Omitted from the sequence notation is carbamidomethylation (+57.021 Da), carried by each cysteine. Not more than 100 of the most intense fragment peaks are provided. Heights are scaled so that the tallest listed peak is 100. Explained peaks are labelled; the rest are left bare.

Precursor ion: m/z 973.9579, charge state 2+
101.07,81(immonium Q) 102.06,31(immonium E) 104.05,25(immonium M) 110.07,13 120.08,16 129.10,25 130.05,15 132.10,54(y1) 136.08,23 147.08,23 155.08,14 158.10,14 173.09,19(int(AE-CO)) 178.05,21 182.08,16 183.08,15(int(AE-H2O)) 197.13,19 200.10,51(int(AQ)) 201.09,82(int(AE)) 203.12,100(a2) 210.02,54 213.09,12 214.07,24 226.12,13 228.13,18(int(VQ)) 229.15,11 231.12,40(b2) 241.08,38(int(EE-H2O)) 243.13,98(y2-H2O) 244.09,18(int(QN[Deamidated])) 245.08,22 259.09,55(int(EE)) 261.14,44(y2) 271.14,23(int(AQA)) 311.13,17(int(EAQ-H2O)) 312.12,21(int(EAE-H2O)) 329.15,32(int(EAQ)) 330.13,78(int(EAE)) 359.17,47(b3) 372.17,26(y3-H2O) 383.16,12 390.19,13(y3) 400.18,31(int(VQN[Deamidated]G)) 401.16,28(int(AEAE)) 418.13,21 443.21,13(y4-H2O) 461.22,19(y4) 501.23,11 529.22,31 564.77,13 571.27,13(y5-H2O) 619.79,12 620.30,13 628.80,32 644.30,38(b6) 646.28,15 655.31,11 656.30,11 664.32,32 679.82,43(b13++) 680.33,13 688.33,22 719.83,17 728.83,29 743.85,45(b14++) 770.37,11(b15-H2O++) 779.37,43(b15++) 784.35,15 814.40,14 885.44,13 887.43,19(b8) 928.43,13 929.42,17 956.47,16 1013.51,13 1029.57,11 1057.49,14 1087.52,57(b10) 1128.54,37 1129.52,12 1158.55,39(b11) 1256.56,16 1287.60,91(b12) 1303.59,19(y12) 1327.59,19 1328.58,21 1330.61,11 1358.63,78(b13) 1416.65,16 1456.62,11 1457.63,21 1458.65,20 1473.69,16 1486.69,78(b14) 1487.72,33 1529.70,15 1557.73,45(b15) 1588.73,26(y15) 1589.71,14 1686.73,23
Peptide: MVQN[Deamidated]GLSRAEAEAQAEEL 98%
Modifications: deamidation on N4 | Calculated mass: 1945.9051 Da | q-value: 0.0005 | Protein match: Pyruvate carboxylase, mitochondrial (PC, P11498) | Position in protein: 921-938 | Protein's organism: Homo sapiens | Observed mass: 1945.901 Da

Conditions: The sample was sourced from Homo sapiens. The sample: material: prefrontal cortex, sarkosyl-insoluble filament extract; clinical group: FTLD-TDP type C; extract: sarkosyl-insoluble, chymotrypsin digest; fraction: 1. Digestion: chymotrypsin. The spectra come from Q Exactive Plus, and fragmentation was by HCD.